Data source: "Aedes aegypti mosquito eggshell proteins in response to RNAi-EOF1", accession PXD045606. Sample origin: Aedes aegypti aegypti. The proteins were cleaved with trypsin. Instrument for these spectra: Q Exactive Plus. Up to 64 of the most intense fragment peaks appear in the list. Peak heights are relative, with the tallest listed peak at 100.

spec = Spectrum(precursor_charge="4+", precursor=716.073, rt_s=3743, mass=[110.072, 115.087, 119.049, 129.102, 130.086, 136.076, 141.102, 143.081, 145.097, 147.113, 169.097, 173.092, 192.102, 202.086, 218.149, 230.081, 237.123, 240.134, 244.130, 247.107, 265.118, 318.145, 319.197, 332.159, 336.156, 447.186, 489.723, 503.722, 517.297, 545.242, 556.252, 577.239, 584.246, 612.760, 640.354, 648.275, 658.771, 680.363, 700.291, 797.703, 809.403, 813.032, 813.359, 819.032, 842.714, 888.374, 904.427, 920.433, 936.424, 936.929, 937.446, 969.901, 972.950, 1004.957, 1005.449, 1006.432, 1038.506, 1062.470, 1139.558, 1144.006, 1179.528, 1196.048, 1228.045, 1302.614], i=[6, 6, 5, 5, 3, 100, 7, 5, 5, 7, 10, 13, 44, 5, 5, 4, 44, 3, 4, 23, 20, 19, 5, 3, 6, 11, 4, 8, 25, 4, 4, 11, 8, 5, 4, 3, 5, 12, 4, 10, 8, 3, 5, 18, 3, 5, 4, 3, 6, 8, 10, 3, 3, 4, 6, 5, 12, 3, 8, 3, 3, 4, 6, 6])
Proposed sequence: YTAAPAYDHPTSHM(ox)YTTQEYPTTAK
Estimated probability: 0.99
Modifications: oxidation on M14
Molecular formula: C127H181N31O43S
Calculated monoisotopic mass: 2860.2650 Da
Cleavages seen: 17 of 24
Observed mass: 2860.263 Da
Residues whose order the peaks leave open: Y1-T2, P10-M14, T17-Q18, P21-T22
Interpreted peaks: imm. H at 110.072 | AA-CO internal at 115.087 | y1-H2O at 129.102 | y1-NH3 at 130.086 | imm. Y at 136.076 | AP-CO internal at 141.102 | AA internal at 143.081 | TA-CO internal at 145.097 | y1 at 147.113 | AP internal at 169.097 | TA internal at 173.092 | y2 at 218.149 | a2 at 237.123 | AAP internal at 240.134 | TAA internal at 244.130 | b2-H2O at 247.107 | b2 at 265.118 | b3-H2O at 318.145 | y3 at 319.197 | PAY internal at 332.159 | b3 at 336.156 | PAYD internal at 447.186 | y5 at 517.297 | PAYDH internal at 584.246 | y6 at 680.363 | y7 at 809.403 | y21(3+) at 819.032 | y22(3+) at 842.714 | y16-CH4SO(2+) at 904.427 | y8-NH3 at 920.433 | y16(2+) at 936.424 | y16(2+) 13C at 936.929 | y17(2+) at 1004.957 | y9 at 1038.506 | y18(2+) at 1062.470 | y10 at 1139.558 | y19(2+) at 1144.006 | y20(2+) at 1179.528 | y21-CH4SO(2+) at 1196.048 | y21(2+) at 1228.045 | y11 at 1302.614